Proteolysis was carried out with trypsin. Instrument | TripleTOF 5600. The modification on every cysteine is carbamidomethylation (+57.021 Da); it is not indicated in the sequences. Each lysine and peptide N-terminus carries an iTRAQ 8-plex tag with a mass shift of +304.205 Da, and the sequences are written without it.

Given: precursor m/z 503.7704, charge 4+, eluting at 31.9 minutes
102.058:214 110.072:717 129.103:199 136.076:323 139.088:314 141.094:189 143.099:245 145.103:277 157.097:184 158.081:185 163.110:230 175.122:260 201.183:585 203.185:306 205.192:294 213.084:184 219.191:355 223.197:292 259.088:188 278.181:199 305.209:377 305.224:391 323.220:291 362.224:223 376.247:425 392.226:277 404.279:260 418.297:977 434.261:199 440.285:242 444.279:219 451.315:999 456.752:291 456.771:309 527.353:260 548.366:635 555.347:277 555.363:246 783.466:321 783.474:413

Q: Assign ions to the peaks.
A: 110.072 (imm H), 278.181 (b2^2+), 305.209 (cleaved tag), 418.297 (b1), 451.315 (y1), 456.752 (b5^2+), 527.353 (a2), 548.366 (y2), 555.363 (b2), 783.466 (b4)

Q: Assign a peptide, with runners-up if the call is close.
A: LHIDEM(ox)EFEPK (99%)